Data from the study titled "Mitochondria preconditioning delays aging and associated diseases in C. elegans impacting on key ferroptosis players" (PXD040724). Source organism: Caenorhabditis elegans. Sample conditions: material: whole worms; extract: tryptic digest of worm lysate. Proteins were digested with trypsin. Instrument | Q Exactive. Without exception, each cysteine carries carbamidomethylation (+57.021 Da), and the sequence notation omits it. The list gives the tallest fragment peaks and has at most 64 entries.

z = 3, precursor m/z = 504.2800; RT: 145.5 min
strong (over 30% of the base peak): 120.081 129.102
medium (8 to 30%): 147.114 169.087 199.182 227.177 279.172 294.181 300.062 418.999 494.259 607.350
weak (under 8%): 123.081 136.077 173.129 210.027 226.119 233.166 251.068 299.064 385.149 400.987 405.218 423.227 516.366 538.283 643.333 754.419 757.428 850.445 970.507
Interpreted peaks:
y1: 147.11
y2: 294.18
y3: 423.23
y4: 494.26
y5: 607.35
y6: 754.42
y8: 970.51
b2: 227.18
b6: 757.43
y1-18: 129.10
y3-18: 405.22
a2: 199.18
immonium F: 120.08
Candidate: LLKWSEFLAEFK (confident, 99%)
Calculated monoisotopic mass: 1509.8232 Da | Mass error: -3.3 ppm | Cleavages seen: 8 of 11 | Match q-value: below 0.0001 | Precursor neutral mass: 1509.818 Da | Residues whose order the peaks leave open: K3-W4, S5-E6